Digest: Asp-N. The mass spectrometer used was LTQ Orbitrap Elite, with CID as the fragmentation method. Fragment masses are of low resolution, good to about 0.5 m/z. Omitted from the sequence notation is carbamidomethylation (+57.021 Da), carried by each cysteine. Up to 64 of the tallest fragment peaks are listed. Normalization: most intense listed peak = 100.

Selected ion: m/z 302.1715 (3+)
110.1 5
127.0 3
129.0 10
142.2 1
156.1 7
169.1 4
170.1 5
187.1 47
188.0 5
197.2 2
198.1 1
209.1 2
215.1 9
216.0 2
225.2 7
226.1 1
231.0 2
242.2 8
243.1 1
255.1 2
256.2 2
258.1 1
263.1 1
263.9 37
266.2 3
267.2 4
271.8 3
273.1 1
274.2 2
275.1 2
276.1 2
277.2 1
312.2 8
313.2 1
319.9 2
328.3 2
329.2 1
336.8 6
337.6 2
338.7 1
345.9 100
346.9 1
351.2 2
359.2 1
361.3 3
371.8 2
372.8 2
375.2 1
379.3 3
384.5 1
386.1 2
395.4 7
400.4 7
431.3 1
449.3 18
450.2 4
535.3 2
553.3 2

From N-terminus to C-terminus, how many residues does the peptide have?
The peptide is 8 residues long.

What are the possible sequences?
{"DVLKHGVH": 0.99}

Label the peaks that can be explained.
ion	m/z
y6^2	345.9
a2	187.1
y7^3	263.9
y4	449.3
b2	215.1
y3	312.2
y1	156.1
y7^2	395.4
Imm-H	110.1
y4+i	450.2
b3	328.3

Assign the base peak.
The ion at m/z 345.9 is y6^2, corresponding to the last 6 residues (LKHGVH), charge 2+.

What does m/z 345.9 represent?
The peak at m/z 345.9 belongs to y6^2, i.e. the last 6 residues (LKHGVH), charge 2+.

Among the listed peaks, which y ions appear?
y1, y3, y4, y6 and y7.